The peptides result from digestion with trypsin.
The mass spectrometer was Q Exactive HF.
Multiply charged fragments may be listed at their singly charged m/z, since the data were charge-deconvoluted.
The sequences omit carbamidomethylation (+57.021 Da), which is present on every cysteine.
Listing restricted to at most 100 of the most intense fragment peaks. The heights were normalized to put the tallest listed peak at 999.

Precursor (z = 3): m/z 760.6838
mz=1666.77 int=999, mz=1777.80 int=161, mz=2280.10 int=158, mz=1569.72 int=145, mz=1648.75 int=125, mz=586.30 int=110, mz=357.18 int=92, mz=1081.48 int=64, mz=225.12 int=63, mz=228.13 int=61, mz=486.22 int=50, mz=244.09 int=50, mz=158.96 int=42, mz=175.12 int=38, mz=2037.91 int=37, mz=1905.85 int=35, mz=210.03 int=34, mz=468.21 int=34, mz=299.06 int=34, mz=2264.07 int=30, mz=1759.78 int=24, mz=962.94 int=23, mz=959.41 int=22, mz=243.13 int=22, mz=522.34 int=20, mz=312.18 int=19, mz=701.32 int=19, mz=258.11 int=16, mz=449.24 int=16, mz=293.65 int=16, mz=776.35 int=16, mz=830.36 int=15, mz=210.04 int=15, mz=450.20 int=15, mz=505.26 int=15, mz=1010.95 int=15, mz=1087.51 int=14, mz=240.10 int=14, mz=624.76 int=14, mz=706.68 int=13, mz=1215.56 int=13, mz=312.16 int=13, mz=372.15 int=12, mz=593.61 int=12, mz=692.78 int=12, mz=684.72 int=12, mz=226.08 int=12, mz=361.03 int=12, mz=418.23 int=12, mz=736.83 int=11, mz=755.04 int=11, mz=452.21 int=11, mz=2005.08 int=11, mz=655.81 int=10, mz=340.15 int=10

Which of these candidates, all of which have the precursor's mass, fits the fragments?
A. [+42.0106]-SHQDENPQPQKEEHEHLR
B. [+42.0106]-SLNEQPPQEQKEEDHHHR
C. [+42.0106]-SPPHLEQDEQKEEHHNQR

Best fit: B

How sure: 99%
Labelled peaks:
175.12,y(1)
312.18,y(2)
449.24,y(3)
225.12,y(3)++
586.30,y(4)
293.65,y(4)++
701.32,y(5)
830.36,y(6)
959.41,y(7)
1087.51,y(8)
1215.56,y(9)
736.83,y(11)++
1569.72,y(12)
1666.77,y(13)
2037.91,y(16)
243.13,b(2)
357.18,b(3)
486.22,b(4)
776.35,y(12)-H2O++
1648.75,y(13)-H2O
1777.80,y(14)-NH3
1905.85,y(15)-H2O
1010.95,y(16)-NH3++
340.15,b(3)-NH3
468.21,b(4)-H2O
226.08,int NE-H2O
228.13,int LN
240.10,int EQ-H2O
244.09,int NE
258.11,int EQ
372.15,int NEQ
452.21,int EQPP